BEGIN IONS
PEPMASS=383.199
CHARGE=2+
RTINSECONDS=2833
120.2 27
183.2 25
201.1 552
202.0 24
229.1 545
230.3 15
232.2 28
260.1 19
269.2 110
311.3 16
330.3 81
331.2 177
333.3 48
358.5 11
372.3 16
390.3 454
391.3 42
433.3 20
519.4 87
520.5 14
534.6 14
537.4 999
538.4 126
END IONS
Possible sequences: {"DLFGTGR": 0.99}
Modifications: none; Neutral mass: 764.383 Da
Peaks accounted for: imm(F) = 120.2, a2 = 201.1, b2 = 229.1, y2 = 232.2, y5++ = 269.2, y3 = 333.3, y4 = 390.3, y4 M+1 = 391.3, b4 = 433.3, y5-H2O = 519.4, y5-H2O M+1 = 520.5, y5 = 537.4, y5 M+1 = 538.4

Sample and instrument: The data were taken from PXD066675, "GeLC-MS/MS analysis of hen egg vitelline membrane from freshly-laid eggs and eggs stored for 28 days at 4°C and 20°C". The sample analysed here came from Gallus gallus. Sample conditions: strain: Lohmann Tradition laying hens; material: egg vitelline membrane; time: 28 days storage; treatment: storage at 4 °C. Digested with trypsin. The experiment used LTQ Orbitrap Velos as its mass spectrometer. MS2 resolution: low (0.5 m/z tolerance).